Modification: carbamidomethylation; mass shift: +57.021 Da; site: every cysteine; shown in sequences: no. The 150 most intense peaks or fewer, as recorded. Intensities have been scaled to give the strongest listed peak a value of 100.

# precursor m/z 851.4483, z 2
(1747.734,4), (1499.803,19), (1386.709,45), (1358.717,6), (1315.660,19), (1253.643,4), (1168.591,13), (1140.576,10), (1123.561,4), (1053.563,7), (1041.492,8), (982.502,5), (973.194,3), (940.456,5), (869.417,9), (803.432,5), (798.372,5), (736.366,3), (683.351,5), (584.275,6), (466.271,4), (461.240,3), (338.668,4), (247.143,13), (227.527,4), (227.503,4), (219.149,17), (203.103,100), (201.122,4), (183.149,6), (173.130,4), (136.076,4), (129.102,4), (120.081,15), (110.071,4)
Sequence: FVVTAADVIHDFAIPS, moderate
Matched peaks: imm H at 110.071, imm F at 120.081, int VT-CO at 173.130, int VT at 201.122, y2 at 203.103, a2 at 219.149, b2 at 247.143, b8 at 803.432, b10 at 1053.563, b11 at 1168.591, b12 at 1315.660, b13 at 1386.709, b14 at 1499.803

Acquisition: The sample was taken from Saccharomyces cerevisiae. Digestion was done with trypsin. Data were collected on Orbitrap Exploris 480.